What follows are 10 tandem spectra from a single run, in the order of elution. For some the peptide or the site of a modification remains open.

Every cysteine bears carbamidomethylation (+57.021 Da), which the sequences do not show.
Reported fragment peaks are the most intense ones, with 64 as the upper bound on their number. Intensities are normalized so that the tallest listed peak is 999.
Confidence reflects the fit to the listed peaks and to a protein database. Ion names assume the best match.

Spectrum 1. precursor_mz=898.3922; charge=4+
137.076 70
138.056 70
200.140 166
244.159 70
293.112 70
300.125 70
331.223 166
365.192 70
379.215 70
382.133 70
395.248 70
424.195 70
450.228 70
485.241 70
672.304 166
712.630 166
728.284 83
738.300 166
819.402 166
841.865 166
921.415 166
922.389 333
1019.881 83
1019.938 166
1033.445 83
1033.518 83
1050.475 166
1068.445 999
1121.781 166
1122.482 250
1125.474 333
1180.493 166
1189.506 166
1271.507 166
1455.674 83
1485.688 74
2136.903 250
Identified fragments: a2 at 200.14, YE internal at 293.11, y2 at 331.22, b3 at 365.19, HED internal at 382.13, y18+++ at 712.63, b6 at 738.30, b8 at 922.39, b9-NH3 at 1033.45, b9 at 1050.48, y18++ at 1068.45, y20-H2O++ at 1180.49, y20++ at 1189.51, b12 at 1455.67
Leading candidate: NIHEDEPSKYELPSDWEATEEEENTDGDRR
Confidence in the match: possible, 60%
Precursor neutral mass: 3589.540 Da

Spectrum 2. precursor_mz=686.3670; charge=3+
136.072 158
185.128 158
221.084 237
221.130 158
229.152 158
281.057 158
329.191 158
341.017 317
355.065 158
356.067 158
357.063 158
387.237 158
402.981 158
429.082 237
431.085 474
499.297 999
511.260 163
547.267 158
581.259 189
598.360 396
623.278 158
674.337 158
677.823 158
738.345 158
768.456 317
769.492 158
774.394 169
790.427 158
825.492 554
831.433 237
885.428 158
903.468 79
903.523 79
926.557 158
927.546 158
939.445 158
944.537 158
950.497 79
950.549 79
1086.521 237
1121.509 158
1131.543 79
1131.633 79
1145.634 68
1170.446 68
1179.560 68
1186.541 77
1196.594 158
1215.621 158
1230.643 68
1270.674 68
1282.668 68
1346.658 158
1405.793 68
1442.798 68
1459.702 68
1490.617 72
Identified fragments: y4 at 499.30, b6 at 547.27, y5 at 598.36, b9 at 774.39, y8 at 825.49, b10 at 831.43, y9 at 926.56, b13 at 1131.54, b16 at 1346.66
Leading candidate: TGSTTVGGLGAQTTGGLVPVQR
Confidence in the match: probable, 90%
Formula: C86H149N27O31 | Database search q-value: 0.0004 | Precursor neutral mass: 2056.079 Da

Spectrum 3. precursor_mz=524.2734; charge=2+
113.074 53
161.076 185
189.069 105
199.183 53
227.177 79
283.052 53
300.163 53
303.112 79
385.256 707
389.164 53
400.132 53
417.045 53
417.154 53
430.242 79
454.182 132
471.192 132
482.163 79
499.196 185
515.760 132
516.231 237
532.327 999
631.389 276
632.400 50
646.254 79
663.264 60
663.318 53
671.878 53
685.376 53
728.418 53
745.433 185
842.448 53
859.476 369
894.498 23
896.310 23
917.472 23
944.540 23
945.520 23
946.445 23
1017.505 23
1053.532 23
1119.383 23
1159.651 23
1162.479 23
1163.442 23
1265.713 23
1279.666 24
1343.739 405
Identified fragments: a2 at 161.08, b2 at 189.07, b3 at 303.11, y3 at 385.26, b4-NH3 at 400.13, b4 at 417.15, y7++ at 430.24, b5-NH3 at 499.20, parent-NH3++ at 515.76, y4 at 532.33, y5 at 631.39, y6 at 745.43, y7-NH3 at 842.45, y7 at 859.48
Leading candidate: GMNNVFPIR
Confidence in the match: confident, 99%
Formula: C46H74N14O12S | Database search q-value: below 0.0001 | Precursor neutral mass: 1046.532 Da

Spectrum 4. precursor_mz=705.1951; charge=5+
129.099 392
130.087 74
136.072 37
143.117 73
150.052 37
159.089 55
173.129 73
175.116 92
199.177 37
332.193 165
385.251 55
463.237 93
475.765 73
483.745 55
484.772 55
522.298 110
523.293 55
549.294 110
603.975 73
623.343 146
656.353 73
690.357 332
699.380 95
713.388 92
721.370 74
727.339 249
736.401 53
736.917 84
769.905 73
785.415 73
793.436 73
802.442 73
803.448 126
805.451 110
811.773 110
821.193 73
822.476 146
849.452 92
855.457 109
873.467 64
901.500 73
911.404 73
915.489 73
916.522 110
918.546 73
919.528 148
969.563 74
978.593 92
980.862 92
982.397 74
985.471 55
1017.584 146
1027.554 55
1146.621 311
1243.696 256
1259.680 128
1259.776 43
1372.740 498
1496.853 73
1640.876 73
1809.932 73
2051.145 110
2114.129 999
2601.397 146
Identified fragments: y1 at 175.12, b6-NH3++ at 332.19, y9++ at 522.30, y13++ at 736.40, y6-NH3 at 785.42, y14++ at 793.44, y6 at 802.44, b8-NH3 at 805.45, b8 at 822.48, y7-H2O at 855.46, y7 at 873.47, b18++ at 918.55, b10 at 978.59, y19-NH3++ at 1027.55, y11 at 1243.70, y12 at 1372.74, y31++ at 1640.88, b20 at 2051.15, y24 at 2601.40
Leading candidate: LKPPFPAAVGLFGRPSTVTNVETVAVAPTICRR
Confidence in the match: probable, 90%
Formula: C159H261N45O43S | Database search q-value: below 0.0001 | Precursor neutral mass: 3520.939 Da

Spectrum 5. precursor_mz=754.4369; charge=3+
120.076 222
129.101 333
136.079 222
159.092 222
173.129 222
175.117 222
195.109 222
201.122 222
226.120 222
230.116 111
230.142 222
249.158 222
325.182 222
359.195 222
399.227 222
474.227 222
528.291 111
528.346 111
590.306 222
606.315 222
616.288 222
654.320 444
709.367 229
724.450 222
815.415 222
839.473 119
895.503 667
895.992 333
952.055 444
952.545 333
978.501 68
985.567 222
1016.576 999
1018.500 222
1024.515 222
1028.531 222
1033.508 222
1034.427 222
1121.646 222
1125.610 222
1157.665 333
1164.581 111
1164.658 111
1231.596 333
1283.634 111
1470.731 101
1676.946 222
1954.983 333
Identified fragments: y1 at 175.12, b3 at 359.20, b7 at 815.42, y16++ at 895.50, b17++ at 952.06, y18++ at 1016.58, y15 at 1676.95
Leading candidate: TKELIDDLHSIRPALLSALR
Confidence in the match: probable, 90%
Formula: C100H173N29O30 | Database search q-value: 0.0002 | Precursor neutral mass: 2260.289 Da

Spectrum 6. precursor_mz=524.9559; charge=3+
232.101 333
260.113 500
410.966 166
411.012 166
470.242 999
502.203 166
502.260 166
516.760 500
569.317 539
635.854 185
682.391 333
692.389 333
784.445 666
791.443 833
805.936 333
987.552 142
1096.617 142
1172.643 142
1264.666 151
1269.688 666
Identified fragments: y4 at 470.24, y5 at 569.32, y6 at 682.39, y10 at 1172.64, y11 at 1269.69
Leading candidate: FGVPFELTIVSAHR
Confidence in the match: probable, 90%
Formula: C74H113N19O19 | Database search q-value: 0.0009 | Precursor neutral mass: 1571.846 Da

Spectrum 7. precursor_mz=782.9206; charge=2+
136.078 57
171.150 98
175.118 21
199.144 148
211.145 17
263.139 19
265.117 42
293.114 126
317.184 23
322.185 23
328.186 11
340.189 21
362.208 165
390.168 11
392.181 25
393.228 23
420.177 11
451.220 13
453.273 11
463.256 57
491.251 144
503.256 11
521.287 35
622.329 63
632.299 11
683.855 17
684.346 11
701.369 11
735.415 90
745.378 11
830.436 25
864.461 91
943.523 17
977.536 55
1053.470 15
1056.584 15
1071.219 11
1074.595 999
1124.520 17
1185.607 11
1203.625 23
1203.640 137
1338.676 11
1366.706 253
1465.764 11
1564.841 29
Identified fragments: Y immonium at 136.08, a2 at 171.15, y1 at 175.12, b2 at 199.14, PL internal at 211.15, VY internal at 263.14, YE-CO internal at 265.12, YE internal at 293.11, y2 at 322.19, EPL internal at 340.19, b3 at 362.21, YEP internal at 390.17, VYE internal at 392.18, y3 at 393.23, PLEL internal at 453.27, a4 at 463.26, b4 at 491.25, y4 at 521.29, y5 at 622.33, y11++ at 683.86, y6 at 735.42, b7 at 830.44, y7 at 864.46, b8 at 943.52, y8 at 977.54, y9-H2O at 1056.58, y9 at 1074.60, y10-H2O at 1185.61, y10 at 1203.64, y11 at 1366.71, y12 at 1465.76, parent at 1564.84
Leading candidate: VVYEPLELTQAFR
Confidence in the match: confident, 99%
Formula: C73H113N17O21 | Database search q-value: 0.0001 | Precursor neutral mass: 1563.827 Da

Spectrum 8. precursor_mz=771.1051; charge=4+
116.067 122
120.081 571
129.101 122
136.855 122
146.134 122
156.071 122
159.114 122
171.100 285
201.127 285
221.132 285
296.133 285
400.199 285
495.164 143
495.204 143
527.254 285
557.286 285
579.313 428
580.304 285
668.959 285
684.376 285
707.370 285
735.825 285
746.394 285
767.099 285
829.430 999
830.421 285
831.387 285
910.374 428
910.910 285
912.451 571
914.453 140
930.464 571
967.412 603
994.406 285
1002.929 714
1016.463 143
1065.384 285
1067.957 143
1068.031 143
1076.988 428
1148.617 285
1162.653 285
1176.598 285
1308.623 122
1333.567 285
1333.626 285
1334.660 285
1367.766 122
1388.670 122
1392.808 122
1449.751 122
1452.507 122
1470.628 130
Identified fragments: F immonium at 120.08, y1-H2O at 129.10, HSA internal at 296.13, y6++ at 400.20, y17+++ at 668.96, y5 at 684.38, y12++ at 735.83, b8 at 829.43, b9-H2O at 912.45, y7 at 914.45, b9 at 930.46, y16++ at 967.41, y17-NH3++ at 994.41, y17++ at 1002.93, y18-NH3++ at 1067.96, y11 at 1333.57, b13 at 1333.63, y12 at 1470.63
Leading candidate: SSIFHSAVTFANAFMHCGTTDDSFFRK
Confidence in the match: probable, 90%
Formula: C137H197N37O41S2 | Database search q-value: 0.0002 | Precursor neutral mass: 3080.391 Da

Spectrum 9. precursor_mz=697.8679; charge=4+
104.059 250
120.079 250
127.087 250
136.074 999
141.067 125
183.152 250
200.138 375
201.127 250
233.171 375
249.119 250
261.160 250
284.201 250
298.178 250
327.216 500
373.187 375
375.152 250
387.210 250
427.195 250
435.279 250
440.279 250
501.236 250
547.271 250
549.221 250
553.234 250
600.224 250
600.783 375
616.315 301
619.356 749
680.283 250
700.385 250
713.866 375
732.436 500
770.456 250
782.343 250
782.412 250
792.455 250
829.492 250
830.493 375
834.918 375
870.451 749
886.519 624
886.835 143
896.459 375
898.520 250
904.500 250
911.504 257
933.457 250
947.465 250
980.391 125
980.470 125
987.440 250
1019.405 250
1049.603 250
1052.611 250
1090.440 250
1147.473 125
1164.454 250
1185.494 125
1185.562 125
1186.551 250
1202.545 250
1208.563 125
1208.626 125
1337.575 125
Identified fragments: F immonium at 120.08, Y immonium at 136.07, PLS internal at 298.18, y3 at 435.28, b10++ at 600.78, y11-H2O++ at 616.32, y5 at 619.36, b12++ at 713.87, y6 at 732.44, y7 at 829.49, b14++ at 834.92, b15++ at 870.45, y8 at 886.52, y16-H2O++ at 911.50, b17++ at 980.47
Leading candidate: GIVDFCKEHNILIEAYGPLSPLFR
Confidence in the match: probable, 90%
Formula: C129H198N32O35S | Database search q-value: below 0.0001 | Precursor neutral mass: 2787.442 Da

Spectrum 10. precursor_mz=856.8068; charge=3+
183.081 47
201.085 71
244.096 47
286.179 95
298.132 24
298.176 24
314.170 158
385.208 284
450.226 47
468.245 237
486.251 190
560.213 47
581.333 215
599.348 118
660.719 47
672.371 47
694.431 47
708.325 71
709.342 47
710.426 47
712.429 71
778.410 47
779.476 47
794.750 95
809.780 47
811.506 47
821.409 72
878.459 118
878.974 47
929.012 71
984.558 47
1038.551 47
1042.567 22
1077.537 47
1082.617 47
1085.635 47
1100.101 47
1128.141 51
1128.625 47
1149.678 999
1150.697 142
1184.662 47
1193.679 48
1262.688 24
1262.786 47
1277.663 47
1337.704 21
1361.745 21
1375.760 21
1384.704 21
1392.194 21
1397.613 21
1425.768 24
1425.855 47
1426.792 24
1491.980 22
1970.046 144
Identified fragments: b2 at 201.09, a3 at 286.18, b3 at 314.17, b4 at 385.21, b5-H2O at 468.25, b5 at 486.25, b6-H2O at 581.33, b6 at 599.35, y6 at 710.43, b7 at 712.43, y16++ at 878.46, y17++ at 929.01, b10-H2O at 1038.55, y21++ at 1128.14, y11 at 1149.68, y22++ at 1184.66, y18 at 1970.05
Leading candidate: [+42.0106]-SAIATLLTNESYLPGALTLAHTLR
Confidence in the match: probable, 90%
Formula: C115H190N30O36 | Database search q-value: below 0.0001 | Precursor neutral mass: 2567.399 Da

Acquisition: Schwanniomyces etchellsii was grown in freshwater-based (YPD) or seawater-based (SW-YPD) medium and sampled at different growth stages. Proteomes were compared to find molecular features behind its halotolerance. Sample details: organism: Schwanniomyces etchellsii; strain: CECT 11406; material: yeast cells. Proteins were proteolysed with trypsin. Measurements were performed with TripleTOF 6600+ as the instrument.